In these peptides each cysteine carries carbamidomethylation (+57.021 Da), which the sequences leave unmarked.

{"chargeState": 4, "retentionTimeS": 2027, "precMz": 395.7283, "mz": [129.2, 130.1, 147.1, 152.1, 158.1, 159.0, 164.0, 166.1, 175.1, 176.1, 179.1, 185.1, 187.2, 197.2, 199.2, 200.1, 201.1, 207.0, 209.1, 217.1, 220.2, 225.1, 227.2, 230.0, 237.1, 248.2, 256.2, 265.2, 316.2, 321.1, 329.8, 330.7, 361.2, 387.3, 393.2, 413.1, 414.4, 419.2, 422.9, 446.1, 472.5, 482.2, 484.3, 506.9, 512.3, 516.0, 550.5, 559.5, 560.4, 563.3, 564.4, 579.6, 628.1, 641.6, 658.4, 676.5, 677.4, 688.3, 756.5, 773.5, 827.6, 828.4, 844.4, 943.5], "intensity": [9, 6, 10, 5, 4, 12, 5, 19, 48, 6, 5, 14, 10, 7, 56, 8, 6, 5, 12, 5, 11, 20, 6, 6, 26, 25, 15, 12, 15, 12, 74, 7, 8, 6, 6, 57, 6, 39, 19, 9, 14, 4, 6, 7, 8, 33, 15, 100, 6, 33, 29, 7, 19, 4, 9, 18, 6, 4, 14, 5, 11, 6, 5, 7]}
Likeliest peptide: LIVHSSVADEVVRR
Probability: 0.99
Calculated monoisotopic mass: 1578.8842 Da; Precursor mass error: -0.1 ppm; Share of listed intensity explained: 52%; Cleavages seen: 11 of 13; Species: Mycolicibacterium smegmatis; Neutral mass: 1578.884 Da; Residues whose order the peaks leave open: none
What each peak is: 175.1 -> y(1)+; 166.1 -> y(2)++; 265.2 -> y(4)++; 658.4 -> y(5)+; 329.8 -> y(5)++; 773.5 -> y(6)+; 387.3 -> y(6)++; 844.4 -> y(7)+; 422.9 -> y(7)++; 943.5 -> y(8)+; 472.5 -> y(8)++; 516.0 -> y(9)++; 559.5 -> y(10)++; 628.1 -> y(11)++; 419.2 -> y(11)+++; 227.2 -> b(2)+; 158.1 -> y(1)-NH3+; 512.3 -> y(4)-NH3+; 756.5 -> y(6)-NH3+; 209.1 -> b(2)-H2O+; 199.2 -> a(2)+; 550.5 -> b(5)+ or y(10)-H2O++

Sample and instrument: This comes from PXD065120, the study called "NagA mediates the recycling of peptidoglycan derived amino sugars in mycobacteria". Species sampled: Mycolicibacterium smegmatis. Recorded for this sample: material: whole cells; medium: Middlebrook 7H9; time: mid-exponential phase (OD600 0.8); genotype: wild type. Protease: trypsin. Instrument used: Orbitrap Fusion. Fragment tolerance: 0.5 m/z.